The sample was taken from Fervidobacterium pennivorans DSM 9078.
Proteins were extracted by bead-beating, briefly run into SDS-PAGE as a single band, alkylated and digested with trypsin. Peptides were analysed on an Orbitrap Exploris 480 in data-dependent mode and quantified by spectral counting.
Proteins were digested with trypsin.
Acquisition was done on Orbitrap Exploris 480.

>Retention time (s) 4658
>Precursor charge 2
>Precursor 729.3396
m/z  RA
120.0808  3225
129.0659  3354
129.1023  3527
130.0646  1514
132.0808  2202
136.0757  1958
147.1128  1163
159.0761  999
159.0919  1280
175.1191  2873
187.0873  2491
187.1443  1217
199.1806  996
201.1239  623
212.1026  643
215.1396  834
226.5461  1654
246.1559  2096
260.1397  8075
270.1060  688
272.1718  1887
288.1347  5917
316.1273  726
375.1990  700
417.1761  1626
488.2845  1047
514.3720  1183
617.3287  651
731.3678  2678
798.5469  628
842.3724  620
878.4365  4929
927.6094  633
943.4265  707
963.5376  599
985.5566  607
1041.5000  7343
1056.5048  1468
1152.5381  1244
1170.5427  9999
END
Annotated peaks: y9 = 1170.54, a2 = 260.14, y8 = 1041.50, b2 = 288.13, y7 = 878.44, imm. F = 120.08, y1 = 175.12, y6 = 731.37, y2 = 246.16, imm. Y = 136.08, b3 = 417.18, imm. W = 159.09, y9-18 = 1152.54, y4 = 488.28, int. WE = 316.13, y3 = 375.20, y5 = 617.33
Proposed peptides:
  TWEYFNELEAR - 99%
Mods: none | Elemental formula: C67H92N16O21 | Theoretical neutral mass: 1456.6623 Da | Intensity explained: 65% | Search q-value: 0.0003 | Source protein: Urocanate hydratase (hutU, H9UEG2) | Position in protein: 107-117 | Specificity: one end was not made by the enzyme | Order not shown by the fragments: T1-W2